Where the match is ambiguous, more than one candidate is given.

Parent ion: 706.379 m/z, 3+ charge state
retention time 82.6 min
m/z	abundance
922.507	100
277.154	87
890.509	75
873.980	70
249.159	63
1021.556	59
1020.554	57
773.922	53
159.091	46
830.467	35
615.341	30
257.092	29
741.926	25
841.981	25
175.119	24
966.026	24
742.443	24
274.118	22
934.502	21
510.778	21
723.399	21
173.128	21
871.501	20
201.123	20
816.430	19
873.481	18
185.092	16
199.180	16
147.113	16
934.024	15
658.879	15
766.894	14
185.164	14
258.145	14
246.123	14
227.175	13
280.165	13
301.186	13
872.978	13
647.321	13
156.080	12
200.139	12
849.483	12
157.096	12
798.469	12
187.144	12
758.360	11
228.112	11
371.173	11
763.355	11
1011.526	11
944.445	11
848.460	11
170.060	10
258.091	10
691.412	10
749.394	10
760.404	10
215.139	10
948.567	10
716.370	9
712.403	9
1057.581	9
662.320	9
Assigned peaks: Imm-W = 159.091, y1 = 175.119, a2 = 246.123, b2 = 274.118, b3 = 371.173, y16+++ = 615.341, y11++ = 658.879, y12++ = 723.399, y13-CH4SO++ = 741.926, y13++ = 773.922, y14-CH4SO++ = 798.469, y14++ = 830.467, y15-CH4SO++ = 841.981, y15++ = 873.980, y16-CH4SO++ = 890.509, y16++ = 922.507, y17-CH4SO++ = 934.024, y17++ = 966.026
Candidate: WSPSLTELLRPTFPGM(+15.99)LR
Confidence in the match: fairly high, 90%
Molecular formula: C97H153N25O26S
Monoisotopic mass: 2116.1139 Da
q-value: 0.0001
Precursor neutral mass: 2116.115 Da
Residues the ladder does not order: L8-L17

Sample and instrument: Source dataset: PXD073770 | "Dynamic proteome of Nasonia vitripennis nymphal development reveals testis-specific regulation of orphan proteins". The sample originates from Nasonia vitripennis. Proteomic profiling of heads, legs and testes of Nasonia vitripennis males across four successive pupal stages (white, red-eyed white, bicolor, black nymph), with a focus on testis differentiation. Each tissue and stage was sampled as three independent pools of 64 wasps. Digestion was done with trypsin. Tandem mass spectra were obtained on Q Exactive HF.